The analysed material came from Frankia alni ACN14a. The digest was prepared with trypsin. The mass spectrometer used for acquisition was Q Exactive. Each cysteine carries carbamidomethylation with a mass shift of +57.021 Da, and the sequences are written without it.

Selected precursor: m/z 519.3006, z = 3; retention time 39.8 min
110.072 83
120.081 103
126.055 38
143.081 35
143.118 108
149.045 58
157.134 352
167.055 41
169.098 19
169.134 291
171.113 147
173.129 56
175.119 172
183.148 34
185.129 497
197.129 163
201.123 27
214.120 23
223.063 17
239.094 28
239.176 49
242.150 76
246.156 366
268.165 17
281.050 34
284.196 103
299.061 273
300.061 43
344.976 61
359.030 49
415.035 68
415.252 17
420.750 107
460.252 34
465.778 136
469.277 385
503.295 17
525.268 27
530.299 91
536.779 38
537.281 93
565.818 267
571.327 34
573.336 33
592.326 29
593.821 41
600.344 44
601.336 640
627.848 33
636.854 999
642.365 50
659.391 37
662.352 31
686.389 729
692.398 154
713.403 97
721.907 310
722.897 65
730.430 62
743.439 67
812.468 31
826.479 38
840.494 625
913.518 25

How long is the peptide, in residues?
A total of 16 residues.

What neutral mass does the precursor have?
The value is 1554.880 Da, the product of (m/z − 1.00728) and 3.

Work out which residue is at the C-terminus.
Arginine (R).

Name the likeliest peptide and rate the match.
{"LAVAAAETVAASAVRR": 0.99}

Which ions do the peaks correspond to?
143.081 -> int. AA, 143.118 -> int. AV-CO, 157.134 -> a2, 171.113 -> int. AV, 173.129 -> int. TV-CO, 175.119 -> y1, 185.129 -> b2, 201.123 -> int. TV, 214.120 -> int. AAA, 242.150 -> int. AVA, 284.196 -> b3, 415.252 -> y8++, 465.778 -> y9++, 530.299 -> y10++, 565.818 -> y11++, 571.327 -> y5-NH3, 592.326 -> y12-H2O++, 601.336 -> y12++, 627.848 -> y13-H2O++, 636.854 -> y13++, 642.365 -> y6-NH3, 659.391 -> y6, 686.389 -> y14++, 713.403 -> y7-NH3, 721.907 -> y15++, 730.430 -> y7, 812.468 -> y8-NH3, 913.518 -> y9-NH3
Probably co-isolated: VPPGLIVDAR/2 at m/z 518.81, with 197.129 -> b2, 246.156 -> y2, 460.252 -> y4, 573.336 -> y5, 743.439 -> y7, 840.494 -> y8